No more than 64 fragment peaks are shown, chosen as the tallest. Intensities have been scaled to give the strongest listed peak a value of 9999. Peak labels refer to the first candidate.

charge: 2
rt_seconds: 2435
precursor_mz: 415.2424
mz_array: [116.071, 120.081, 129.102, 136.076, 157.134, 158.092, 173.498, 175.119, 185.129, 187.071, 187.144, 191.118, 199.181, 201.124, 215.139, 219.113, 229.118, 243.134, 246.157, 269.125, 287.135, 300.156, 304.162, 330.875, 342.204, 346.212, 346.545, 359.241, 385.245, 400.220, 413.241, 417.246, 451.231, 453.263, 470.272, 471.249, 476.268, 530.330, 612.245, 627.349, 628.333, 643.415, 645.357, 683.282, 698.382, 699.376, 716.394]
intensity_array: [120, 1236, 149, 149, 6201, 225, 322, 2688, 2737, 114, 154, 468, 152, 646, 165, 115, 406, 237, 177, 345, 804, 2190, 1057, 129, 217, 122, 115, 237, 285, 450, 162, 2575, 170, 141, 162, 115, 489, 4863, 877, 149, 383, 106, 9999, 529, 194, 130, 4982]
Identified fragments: y1 +R = 175.119, y2 +E = 304.162, y3 +I = 417.246, y4 +L = 530.330, y5 +D = 645.357, y6 +A = 716.394, b2 +LA = 185.129, b3 +D = 300.156, b4 +L = 413.241, y1-NH3 = 158.092, y2-NH3 = 287.135, y3-NH3 = 400.220, y5-H2O = 627.349, y5-NH3 = 628.333, y6-H2O = 698.382, a2 = 157.134, a4 = 385.245, internal-AD = 187.071, internal-DL-CO = 201.124, internal-IE-CO = 215.139, internal-DL = 229.118, internal-IE = 243.134, internal-DLI = 342.204
Assignment: LADLIER (0.90)
Mods: none
Molecular formula: C36H64N10O12
Monoisotopic mass: 828.4705 Da
Error: -0.3 ppm
Neutral mass: 828.470 Da
Order taken from the database: none

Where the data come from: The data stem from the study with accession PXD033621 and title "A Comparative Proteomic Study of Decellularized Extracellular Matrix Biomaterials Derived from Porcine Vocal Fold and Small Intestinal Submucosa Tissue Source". The sample under study is from Sus scrofa. Experimental condition: material: vocal fold; treatment: native (not decellularized). The proteins were cleaved with trypsin. Spectra from Orbitrap Fusion.